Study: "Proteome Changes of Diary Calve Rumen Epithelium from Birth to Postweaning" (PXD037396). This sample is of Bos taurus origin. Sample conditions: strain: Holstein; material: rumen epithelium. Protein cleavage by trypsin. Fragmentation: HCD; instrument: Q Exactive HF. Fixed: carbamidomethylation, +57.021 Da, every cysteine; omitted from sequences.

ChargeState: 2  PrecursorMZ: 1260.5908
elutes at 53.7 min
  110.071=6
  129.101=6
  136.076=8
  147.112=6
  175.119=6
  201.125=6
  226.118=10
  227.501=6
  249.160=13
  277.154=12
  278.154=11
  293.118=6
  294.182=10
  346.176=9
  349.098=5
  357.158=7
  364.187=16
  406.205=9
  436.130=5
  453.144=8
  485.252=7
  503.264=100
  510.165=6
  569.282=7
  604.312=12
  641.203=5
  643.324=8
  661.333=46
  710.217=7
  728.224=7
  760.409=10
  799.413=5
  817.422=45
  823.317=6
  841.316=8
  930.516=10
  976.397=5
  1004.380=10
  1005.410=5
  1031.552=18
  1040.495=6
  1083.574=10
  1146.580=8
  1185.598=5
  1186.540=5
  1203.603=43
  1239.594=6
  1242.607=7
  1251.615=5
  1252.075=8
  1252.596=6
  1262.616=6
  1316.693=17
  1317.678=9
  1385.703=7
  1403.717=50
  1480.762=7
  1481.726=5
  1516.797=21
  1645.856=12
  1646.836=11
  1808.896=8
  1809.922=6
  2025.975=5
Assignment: LYSMGCYEISLGDTIGVGTPGAMK
Est. probability: 0.99
Modifications: only the fixed ones
Theoretical neutral mass: 2519.1746 Da
Matched intensity: 76%
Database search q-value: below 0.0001
Protein's organism: Bos taurus
Residues the ladder does not order: L1-Y2, G5-C6, G21-A22
Fragment assignments: {"y5": 503.264, "y15": 1403.717, "y7": 661.333, "y9": 817.422, "y13": 1203.603, "y16": 1516.797, "y11": 1031.552, "y14": 1316.693, "b3": 364.187, "a2": 249.160, "y6": 604.312, "b2": 277.154, "y17": 1645.856, "y2": 278.154, "b8": 1004.380, "y8": 760.409, "PGA internal": 226.118, "y10": 930.516, "b3-H2O": 346.176, "y4": 406.205, "y18": 1808.896, "imm Y": 136.076, "precursor-NH3²⁺": 1252.075, "y12": 1146.580, "CYE internal": 453.144, "y7-H2O": 643.324, "PGAM internal": 357.158, "y15-H2O": 1385.703, "GCYE internal": 510.165, "y1": 147.112, "y1-H2O": 129.101, "IS internal": 201.125, "SMGC internal": 436.130, "y20": 2025.975, "y13-H2O": 1185.598, "y9-H2O": 799.413, "MGC internal": 349.098}